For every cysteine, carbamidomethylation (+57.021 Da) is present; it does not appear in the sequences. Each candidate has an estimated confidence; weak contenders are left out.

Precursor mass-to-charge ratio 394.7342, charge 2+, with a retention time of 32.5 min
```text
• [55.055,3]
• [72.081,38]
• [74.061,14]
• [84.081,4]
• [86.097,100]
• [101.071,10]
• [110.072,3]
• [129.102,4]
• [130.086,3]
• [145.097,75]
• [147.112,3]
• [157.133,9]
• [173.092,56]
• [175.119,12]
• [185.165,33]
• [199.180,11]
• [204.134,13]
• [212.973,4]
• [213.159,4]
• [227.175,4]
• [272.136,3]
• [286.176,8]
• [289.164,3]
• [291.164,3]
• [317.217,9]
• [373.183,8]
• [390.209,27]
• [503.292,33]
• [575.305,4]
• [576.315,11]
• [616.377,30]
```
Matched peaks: [(175.119, "y1"), (289.164, "y2"), (390.209, "y3"), (503.292, "y4"), (616.377, "y5"), (173.092, "b2"), (286.176, "b3"), (272.136, "y2-NH3"), (373.183, "y3-NH3"), (74.061, "a1"), (145.097, "a2"), (199.180, "int(LL-CO)"), (227.175, "int(LL)"), (86.097, "immonium L/I")]
Rank 1: TALLTNR
Conf.: 99%
Mods: none
Formula: C33H61N11O11
Precursor mass error: -1.7 ppm
Neutral mass: 787.454 Da
Residues whose order the peaks leave open: T1-A2

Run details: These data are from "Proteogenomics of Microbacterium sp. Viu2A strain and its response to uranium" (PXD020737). The origin of the sample is Microbacterium sp. Recorded for this sample: strain: Viu2A. Proteins were cut into peptides with trypsin. These spectra were measured on Q Exactive HF.